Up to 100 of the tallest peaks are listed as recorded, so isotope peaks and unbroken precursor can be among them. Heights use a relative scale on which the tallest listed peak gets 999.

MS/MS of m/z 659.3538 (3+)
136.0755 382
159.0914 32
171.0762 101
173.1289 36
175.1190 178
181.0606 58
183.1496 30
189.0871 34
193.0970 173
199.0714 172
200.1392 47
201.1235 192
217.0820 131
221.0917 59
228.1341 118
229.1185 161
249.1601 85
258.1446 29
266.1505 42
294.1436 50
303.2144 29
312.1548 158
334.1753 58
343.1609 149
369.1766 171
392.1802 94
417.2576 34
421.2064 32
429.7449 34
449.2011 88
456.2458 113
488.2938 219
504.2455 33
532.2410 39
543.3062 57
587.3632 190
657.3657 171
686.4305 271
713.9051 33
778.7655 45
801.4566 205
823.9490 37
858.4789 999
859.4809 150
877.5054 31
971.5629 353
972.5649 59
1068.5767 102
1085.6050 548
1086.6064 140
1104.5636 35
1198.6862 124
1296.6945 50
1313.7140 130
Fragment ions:
mz,ion
136.0755,immonium Y
173.1289,int. SL-CO
175.1190,y1
189.0871,a2
193.0970,int. GY-CO
199.0714,b2-H2O
200.1392,int. IN-CO
201.1235,int. SL
217.0820,b2
221.0917,int. GY
228.1341,int. IN
229.1185,int. ID
258.1446,int. SLG
303.2144,y2
312.1548,b3-H2O
334.1753,int. LGY
343.1609,int. DIN
369.1766,b4-H2O
392.1802,int. YID
417.2576,y3
421.2064,int. SLGY
429.7449,y8^2
449.2011,int. GYID
456.2458,int. IDIN
488.2938,y4
532.2410,b5-H2O
543.3062,y10^2
587.3632,y5
657.3657,y12^2
686.4305,y6
713.9051,y13^2
801.4566,y7
823.9490,y15^2
858.4789,y8
859.4809,y8 13C
971.5629,y9
972.5649,y9 13C
1068.5767,y10-NH3
1085.6050,y10
1086.6064,y10 13C
1198.6862,y11
1296.6945,y12-NH3
1313.7140,y12
Suggested sequence: ESLGYIDINLGDVVANKR [0.99]
Mods: none
Chemical formula: C86H142N24O29
Mass error: +1.1 ppm
Bond coverage: 15 of 17
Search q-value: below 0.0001
From protein: Extended synaptotagmin-2-B (KK1_021945, A0A151TMN0)
Order not fixed by the main ion series: E1-S2, G4-Y5

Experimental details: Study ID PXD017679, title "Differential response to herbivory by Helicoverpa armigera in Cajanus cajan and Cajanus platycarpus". Biological source: Cajanus cajan. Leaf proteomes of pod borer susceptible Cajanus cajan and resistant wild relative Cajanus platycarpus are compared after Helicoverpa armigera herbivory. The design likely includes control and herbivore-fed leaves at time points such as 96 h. The sample: material: leaf. The sample was digested using trypsin. Instrument = Q Exactive HF.